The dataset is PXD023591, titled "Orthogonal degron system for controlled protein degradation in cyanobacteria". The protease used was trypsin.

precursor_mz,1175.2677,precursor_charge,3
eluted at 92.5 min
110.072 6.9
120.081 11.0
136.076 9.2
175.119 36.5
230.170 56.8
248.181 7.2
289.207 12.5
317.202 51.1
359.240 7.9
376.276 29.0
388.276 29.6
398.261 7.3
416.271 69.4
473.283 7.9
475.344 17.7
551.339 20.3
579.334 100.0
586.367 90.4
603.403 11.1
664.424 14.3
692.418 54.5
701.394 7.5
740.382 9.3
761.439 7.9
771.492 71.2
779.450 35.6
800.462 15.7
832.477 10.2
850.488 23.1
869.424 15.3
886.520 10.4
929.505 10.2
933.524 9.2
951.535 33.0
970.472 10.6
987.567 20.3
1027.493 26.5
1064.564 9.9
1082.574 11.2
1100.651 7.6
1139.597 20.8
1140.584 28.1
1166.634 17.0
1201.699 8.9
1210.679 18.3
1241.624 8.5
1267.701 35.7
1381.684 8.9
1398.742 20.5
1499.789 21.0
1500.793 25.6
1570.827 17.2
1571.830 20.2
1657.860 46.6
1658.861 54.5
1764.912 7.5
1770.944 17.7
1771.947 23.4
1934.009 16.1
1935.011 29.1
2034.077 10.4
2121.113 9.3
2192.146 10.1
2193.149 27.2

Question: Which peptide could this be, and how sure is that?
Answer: [+229.1629]-FSFEETGITASFYGGSLNGQTITDPAQVK[+229.1629]
Confidence in the match: 99%

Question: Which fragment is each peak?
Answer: 120.081 [immonium F]; 136.076 [immonium Y]; 230.170 [tag ion]; 376.276 [y1]; 475.344 [y2]; 603.403 [y3]; 740.382 [b4]; 771.492 [y5]; 869.424 [b5]; 886.520 [y6]; 970.472 [b6]; 987.567 [y7]; 1027.493 [b7]; 1100.651 [y8]; 1140.584 [b8]; 1201.699 [y9]; 1241.624 [b9]; 1381.684 [b11-H2O]
Probably co-isolated: [+229.1629]-SVYISATMGPAIEVDINALR/2 at m/z 1175.14, with 175.119 [y1]; 359.240 [y3]; 416.271 [b2]; 473.283 [y4]; 579.334 [b3]; 586.367 [y5]; 692.418 [b4]; 701.394 [y6]; 779.450 [b5]; 800.462 [y7]; 850.488 [b6]; 929.505 [y8]; 951.535 [b7]; 1082.574 [b8]; 1139.597 [b9]; 1210.679 [y11]; 1267.701 [y12]; 1398.742 [y13]; 1499.789 [y14]; 1570.827 [y15]; 1657.860 [y16]; 1770.944 [y17]; 1934.009 [y18]